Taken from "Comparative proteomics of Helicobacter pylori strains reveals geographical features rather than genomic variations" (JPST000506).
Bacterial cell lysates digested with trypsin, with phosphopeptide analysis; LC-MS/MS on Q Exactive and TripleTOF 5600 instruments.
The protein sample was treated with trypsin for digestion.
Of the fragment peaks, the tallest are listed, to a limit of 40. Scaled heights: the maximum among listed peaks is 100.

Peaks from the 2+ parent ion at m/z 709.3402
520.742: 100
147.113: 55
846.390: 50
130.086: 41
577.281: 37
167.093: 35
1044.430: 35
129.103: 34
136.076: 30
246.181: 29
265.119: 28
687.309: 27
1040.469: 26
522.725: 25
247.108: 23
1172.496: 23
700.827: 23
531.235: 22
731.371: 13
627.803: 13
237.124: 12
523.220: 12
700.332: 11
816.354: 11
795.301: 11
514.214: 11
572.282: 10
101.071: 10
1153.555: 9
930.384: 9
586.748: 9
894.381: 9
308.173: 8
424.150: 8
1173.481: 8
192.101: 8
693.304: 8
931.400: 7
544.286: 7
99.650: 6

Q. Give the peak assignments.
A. 147.113 y1 +K, 246.181 y2 +V, 731.371 y6, 846.390 y7 +D, 1040.469 y8 +H[Carbamidomethyl], 520.742 y8++, 1153.555 y9 +I, 577.281 y9++, 627.803 y10++ +T, 265.119 b2 +YT, 572.282 b4 +IH[Carbamidomethyl], 687.309 b5 +D, 816.354 b6 +E, 930.384 b7 +N, 1044.430 b8 +N, 522.725 b8++, 1172.496 b9 +Q, 586.748 b9++, 129.103 y1-H2O, 130.086 y1-NH3, 247.108 b2-H2O, 514.214 b8-NH3++, 237.124 a2, 544.286 a4, 700.332 precursor-H2O++, 700.827 precursor-NH3++, 308.173 internal-IH[Carbamidomethyl], 101.071 imm Q, 136.076 imm Y

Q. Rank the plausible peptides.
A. YTIH[Carbamidomethyl]DENNQVK (90%)

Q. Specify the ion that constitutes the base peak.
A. The signal at m/z 520.742 is annotated y8++: the last 8 residues (HDENNQVK), charge 2+.

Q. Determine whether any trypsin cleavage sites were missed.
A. No missed sites.

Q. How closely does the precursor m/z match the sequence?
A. m/z calculated: 709.3390. Resulting error: +1.8 ppm.

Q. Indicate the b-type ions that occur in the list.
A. b2, b4, b5, b6, b7, b8 and b9.